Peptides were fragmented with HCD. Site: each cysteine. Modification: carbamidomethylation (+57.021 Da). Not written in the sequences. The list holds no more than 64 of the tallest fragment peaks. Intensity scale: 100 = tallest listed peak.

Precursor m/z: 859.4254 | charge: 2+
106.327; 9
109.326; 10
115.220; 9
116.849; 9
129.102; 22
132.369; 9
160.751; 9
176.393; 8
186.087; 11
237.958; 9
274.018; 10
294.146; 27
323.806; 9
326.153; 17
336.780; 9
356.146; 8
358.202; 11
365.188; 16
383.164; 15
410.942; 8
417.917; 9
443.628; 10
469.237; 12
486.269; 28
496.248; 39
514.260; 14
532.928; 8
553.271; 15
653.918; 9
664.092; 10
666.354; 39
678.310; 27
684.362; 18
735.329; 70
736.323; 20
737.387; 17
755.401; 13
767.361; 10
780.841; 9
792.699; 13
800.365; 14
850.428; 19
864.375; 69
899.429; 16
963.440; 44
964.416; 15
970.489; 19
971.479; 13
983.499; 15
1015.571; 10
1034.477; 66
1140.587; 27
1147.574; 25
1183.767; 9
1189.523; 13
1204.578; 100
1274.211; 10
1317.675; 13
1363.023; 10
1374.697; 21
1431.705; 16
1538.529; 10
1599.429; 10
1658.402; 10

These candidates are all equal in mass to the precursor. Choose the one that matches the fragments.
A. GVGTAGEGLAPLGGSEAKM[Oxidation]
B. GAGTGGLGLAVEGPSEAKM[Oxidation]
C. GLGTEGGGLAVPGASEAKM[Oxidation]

Option B. b and y ions matched: 2 for A, 17 for B and 2 for C.

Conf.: 99%
Labelled peaks: 186.087 is b3, 294.146 is y2, 365.188 is y3, 383.164 is b6-H2O, 496.248 is b7-H2O, 514.260 is b7, 553.271 is b8-H2O, 666.354 is b9-H2O, 678.310 is y6, 684.362 is b9, 735.329 is y7, 737.387 is b10-H2O, 755.401 is b10, 850.428 is precursor-H2O++, 864.375 is y8, 963.440 is y9, 983.499 is b12, 1034.477 is y10, 1140.587 is y12-CH4SO, 1147.574 is y11, 1204.578 is y12, 1317.675 is y13, 1374.697 is y14, 1431.705 is y15